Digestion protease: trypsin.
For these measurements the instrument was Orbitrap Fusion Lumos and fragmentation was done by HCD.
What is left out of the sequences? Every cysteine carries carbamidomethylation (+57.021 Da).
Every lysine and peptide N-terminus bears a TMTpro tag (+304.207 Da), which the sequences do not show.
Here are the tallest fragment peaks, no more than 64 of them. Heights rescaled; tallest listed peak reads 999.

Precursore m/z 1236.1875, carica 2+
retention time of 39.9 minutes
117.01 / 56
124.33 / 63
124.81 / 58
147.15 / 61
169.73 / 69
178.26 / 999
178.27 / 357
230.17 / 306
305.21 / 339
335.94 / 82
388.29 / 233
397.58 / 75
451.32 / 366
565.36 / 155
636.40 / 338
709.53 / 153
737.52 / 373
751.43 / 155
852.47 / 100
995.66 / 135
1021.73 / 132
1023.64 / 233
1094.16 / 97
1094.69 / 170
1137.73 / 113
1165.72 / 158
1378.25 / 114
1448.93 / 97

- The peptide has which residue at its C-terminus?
  K (lysine).

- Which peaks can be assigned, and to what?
  305.21 → intact tag
451.32 → y1
565.36 → y2
636.40 → y3
709.53 → a1
737.52 → b1
751.43 → y4
852.47 → y5
995.66 → a4
1023.64 → b4
1094.69 → b5
1137.73 → a6
1165.72 → b6

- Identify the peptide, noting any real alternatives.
  KTGQAAGFSYTDANK (prob. 99%)

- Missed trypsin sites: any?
  Number missed: 1, directly after K1.

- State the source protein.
  Cytochrome c, somatic (Cycs, P62897), residues 40 to 54.

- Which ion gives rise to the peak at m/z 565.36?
  Ion y2 is the peak at m/z 565.36: the last 2 residues (NK), charge 1+.